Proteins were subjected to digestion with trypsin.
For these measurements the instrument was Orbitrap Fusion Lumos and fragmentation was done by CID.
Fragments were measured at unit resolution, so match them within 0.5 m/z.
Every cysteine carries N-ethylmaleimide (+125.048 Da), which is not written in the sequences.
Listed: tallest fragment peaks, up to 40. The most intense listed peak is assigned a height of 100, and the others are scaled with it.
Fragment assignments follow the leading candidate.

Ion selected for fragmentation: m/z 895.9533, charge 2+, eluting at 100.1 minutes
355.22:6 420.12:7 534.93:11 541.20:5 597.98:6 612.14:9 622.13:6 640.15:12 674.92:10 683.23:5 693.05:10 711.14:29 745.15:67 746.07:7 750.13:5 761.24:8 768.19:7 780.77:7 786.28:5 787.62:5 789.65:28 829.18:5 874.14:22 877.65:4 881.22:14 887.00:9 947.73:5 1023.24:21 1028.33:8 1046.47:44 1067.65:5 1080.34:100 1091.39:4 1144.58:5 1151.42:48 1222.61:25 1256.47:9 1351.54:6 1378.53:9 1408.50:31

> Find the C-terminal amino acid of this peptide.
Lysine, symbol K.

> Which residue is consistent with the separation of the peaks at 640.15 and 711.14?
A residue mass of 71.04, that of alanine (A), matches the observed gap of 70.99.

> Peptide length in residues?
A total of 18 residues.

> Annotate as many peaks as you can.
- 420.12: y(4)+
- 534.93: y(5)+ +D
- 745.15: y(7)+ +PI
- 1023.24: y(9)+ +MF
- 1080.34: y(10)+ +G
- 1151.42: y(11)+ +A
- 1222.61: y(12)+ +A
- 1351.54: y(13)+ +E
- 1408.50: y(14)+ +G
- 761.24: y(15)++ +I
- 789.65: y(16)++ +G
- 640.15: b(7)+
- 711.14: b(8)+ +A
- 768.19: b(9)+ +G
- 1046.47: b(11)+ +MF
- 1256.47: b(13)+ +PI
- 874.14: y(8)-H2O+
- 780.77: y(16)-H2O++
- 622.13: b(7)-H2O+
- 693.05: b(8)-H2O+
- 750.13: b(9)-H2O+
- 881.22: b(10)-H2O+
- 1028.33: b(11)-H2O+
- 355.22: a(4)+
- 541.20: a(6)+
- 612.14: a(7)+
- 683.23: a(8)+
- 887.00: p-H2O++
- 746.07: y(7)+ isotope

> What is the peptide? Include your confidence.
  VIGIGEAAGMFPIDSDAK (prob. 99%)

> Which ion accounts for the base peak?
At m/z 1080.34 the ion is y(10)+, which denotes the last 10 residues (GMFPIDSDAK), charge 1+.